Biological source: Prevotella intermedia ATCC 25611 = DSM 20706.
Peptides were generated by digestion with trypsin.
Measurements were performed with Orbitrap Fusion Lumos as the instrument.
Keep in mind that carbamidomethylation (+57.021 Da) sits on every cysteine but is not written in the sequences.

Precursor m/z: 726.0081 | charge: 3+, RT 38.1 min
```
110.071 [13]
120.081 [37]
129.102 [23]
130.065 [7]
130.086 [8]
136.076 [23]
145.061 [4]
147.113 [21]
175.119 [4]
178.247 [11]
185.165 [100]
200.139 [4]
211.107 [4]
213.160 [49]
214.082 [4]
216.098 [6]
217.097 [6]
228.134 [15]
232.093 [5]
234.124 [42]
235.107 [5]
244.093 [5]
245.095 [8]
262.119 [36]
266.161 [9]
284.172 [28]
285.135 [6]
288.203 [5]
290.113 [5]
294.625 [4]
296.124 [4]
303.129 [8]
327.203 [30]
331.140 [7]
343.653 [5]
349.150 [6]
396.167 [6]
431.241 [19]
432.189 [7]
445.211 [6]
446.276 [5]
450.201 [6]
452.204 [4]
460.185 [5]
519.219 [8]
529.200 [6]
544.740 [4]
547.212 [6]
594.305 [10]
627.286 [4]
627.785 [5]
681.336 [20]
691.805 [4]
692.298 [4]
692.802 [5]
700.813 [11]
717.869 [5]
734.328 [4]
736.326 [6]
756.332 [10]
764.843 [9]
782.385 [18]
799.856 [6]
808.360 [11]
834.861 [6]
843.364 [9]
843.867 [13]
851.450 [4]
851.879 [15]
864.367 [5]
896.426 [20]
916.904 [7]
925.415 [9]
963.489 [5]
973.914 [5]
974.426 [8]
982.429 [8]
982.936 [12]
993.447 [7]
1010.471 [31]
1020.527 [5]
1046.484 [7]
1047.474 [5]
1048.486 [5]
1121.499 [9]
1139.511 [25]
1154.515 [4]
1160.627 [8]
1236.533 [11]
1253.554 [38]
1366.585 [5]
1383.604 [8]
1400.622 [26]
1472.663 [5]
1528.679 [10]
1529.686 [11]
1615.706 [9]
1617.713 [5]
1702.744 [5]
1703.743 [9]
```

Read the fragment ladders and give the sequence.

For the precursor at m/z 726.0081 in charge state 3+, the neutral mass is 2175.002 Da.

y ladder, read from the C-terminal end, beginning with water plus a proton (19.018):
y1 147.113: +128.095 = K
y2 284.172: +137.059 = H
y3 431.241: +147.069 = F
y4 594.305: +163.064 = Y
y5 681.336: +87.031 = S
y6 782.385: +101.049 = T
y7 896.426: +114.041 = N
y8 1010.471: +114.045 = N
y9 1139.511: +129.040 = E
y10 1253.554: +114.043 = N
y11 1400.622: +147.068 = F
y? 1528.679: +128.057 = perhaps Q, or A + G (order unknown)
y? 1615.706: +87.027 = S
y? 1702.744: +87.038 = S
Step from the last y ion to MH+: 473.27 = a stretch of undetermined residues

b-ion ladder, read starting at the N-terminus, from a single proton (1.007):
b2 213.160: +212.153 = perhaps L/I + V (order unknown)
b3 327.203: +114.043 = N

Between the cleavages of b 327.203 and y 1702.744, by the precursor mass: 147.07 = F

Putting the steps together: [gap 212.153]NFSS[gap 128.057]FNENNTSYFHK. This is not a full sequence.

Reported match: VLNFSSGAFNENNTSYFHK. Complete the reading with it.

212.153: VL, 212.152 by calculation
128.057: GA, 128.059 by calculation
Total: 2175.002 Da calculated, 2175.002 Da from the precursor.

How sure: 99%
Annotation:
110.071  imm. H
120.081  imm. F
129.102  y1-H2O
130.086  y1-NH3
136.076  imm. Y
145.061  internal SG
147.113  y1
185.165  a2
200.139  internal LN-CO
213.160  b2
214.082  internal SSG-H2O
216.098  internal NT
217.097  internal FS-H2O
228.134  internal LN
232.093  internal SSG
234.124  internal NF-CO
235.107  internal FS
244.093  internal NE
262.119  internal NF
266.161  y2-H2O
284.172  y2
285.135  internal FH
303.129  internal NTS
327.203  b3
331.140  internal NFS-H2O
349.150  internal NFS
431.241  y3
594.305  y4
627.286  y10 2+
627.785  y10 2+ 13C
681.336  y5
691.805  y11-H2O 2+
692.298  y11-NH3 2+
692.802  y11-NH3 2+ 13C
700.813  y11 2+
736.326  y12 2+
756.332  y13-NH3 2+
764.843  y13 2+
782.385  y6
799.856  y14-NH3 2+
808.360  y14 2+
843.364  y15-NH3 2+
843.867  y15-NH3 2+ 13C
851.879  y15 2+
896.426  y7
916.904  y16-NH3 2+
925.415  y16 2+
973.914  y17-NH3 2+
982.429  y17 2+
982.936  y17 2+ 13C
993.447  y8-NH3
1010.471  y8
1121.499  y9-H2O
1139.511  y9
1236.533  y10-NH3
1253.554  y10
1383.604  y11-NH3
1400.622  y11
1528.679  y13
1529.686  y13 13C
1615.706  y14
1702.744  y15
1703.743  y15 13C